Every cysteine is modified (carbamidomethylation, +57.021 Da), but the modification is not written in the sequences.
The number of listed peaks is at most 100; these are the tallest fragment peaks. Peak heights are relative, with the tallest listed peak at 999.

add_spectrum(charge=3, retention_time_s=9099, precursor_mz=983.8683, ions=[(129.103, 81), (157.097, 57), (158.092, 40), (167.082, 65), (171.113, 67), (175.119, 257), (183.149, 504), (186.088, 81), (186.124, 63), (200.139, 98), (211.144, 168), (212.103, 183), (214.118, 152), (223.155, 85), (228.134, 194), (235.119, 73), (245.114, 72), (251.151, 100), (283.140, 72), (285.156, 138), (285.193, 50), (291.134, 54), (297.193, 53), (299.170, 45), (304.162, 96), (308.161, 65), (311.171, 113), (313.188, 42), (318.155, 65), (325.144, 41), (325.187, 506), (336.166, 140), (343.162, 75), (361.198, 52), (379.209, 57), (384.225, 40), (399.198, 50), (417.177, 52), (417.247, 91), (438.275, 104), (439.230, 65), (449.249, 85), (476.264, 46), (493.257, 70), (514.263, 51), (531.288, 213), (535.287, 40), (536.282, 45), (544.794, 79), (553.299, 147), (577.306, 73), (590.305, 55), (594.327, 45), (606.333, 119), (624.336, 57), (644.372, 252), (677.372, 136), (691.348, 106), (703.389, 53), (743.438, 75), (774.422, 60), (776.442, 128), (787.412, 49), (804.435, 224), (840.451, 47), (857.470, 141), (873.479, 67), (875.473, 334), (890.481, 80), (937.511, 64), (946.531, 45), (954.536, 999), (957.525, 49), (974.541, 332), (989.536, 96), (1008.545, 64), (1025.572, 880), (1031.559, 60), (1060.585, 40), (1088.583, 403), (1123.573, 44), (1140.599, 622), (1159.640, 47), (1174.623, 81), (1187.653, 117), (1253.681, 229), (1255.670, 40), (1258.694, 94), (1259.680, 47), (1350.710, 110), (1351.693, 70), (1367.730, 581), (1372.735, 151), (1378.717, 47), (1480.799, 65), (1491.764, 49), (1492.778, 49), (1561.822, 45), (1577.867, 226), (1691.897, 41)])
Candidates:
#1 TPHIQNLAVGGVANPINLDAPNVLNLER | secure, 99%
Formula: C129H213N39O40; Intensity explained: 85%; Order taken from the database: T1-H3, P21-N22
Peak labels:
175.119 → y1
304.162 → y2
417.247 → y3
531.288 → y4
644.372 → y5
743.438 → y6
954.536 → y8
1025.572 → y9
1140.599 → y10
1253.681 → y11
1367.730 → y12
1480.799 → y13
1577.867 → y14
1691.897 → y15
336.166 → b3
449.249 → b4
577.306 → b5
691.348 → b6
804.435 → b7
875.473 → b8
974.541 → b9
1031.559 → b10
1088.583 → b11
544.794 → b11++
1187.653 → b12
594.327 → b12++
1258.694 → b13
1372.735 → b14
158.092 → y1-NH3
514.263 → y4-NH3
840.451 → y7-NH3
937.511 → y8-NH3
1008.545 → y9-NH3
1123.573 → y10-NH3
1350.710 → y12-NH3
318.155 → b3-H2O
787.412 → b7-NH3
957.525 → b9-NH3
536.282 → b11-NH3++
989.536 → b20-H2O++
171.113 → a2
776.442 → a7
1060.585 → a11
129.103 → int(VG-CO)
157.097 → int(VG)
183.149 → int(PI-CO)
186.088 → int(AN)
186.124 → int(NV-CO)
200.139 → int(NL-CO)
211.144 → int(PI)
212.103 → int(NP)
214.118 → int(NV)
223.155 → int(HI-CO)
228.134 → int(NL)
235.119 → int(PH)
251.151 → int(HI)
283.140 → int(ANP)
285.156 → int(VAN)
299.170 → int(NLA)
311.171 → int(PNV)
313.188 → int(VGGV)
325.187 → int(NPI)
343.162 → int(NLD)
379.209 → int(HIQ)
439.230 → int(NPIN)
476.264 → int(PHIQ)
553.299 → int(PINLD)
590.305 → int(PHIQN)
624.336 → int(PINLDA)
703.389 → int(PHIQNL)

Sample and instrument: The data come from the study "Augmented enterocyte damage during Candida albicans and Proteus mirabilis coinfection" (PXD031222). The study's record names Candida albicans and Proteus mirabilis HI4320. The study asks why coinfection of enterocytes with Candida albicans and Proteus mirabilis causes more host cell damage than either microbe alone. For proteomics, P. mirabilis was grown in plain cell culture medium (KBM) or in Candida-conditioned KBM (CCM) for 5 h. Bacterial pellets (proteome) and supernatants (secretome) were analysed to compare hemolysin HpmA abundance. Sample details: strain: HI4320; medium: KBM cell culture medium; treatment: none (unconditioned medium); time: 5 h. Proteins were subjected to digestion with trypsin. Tandem mass spectra were obtained on Q Exactive HF.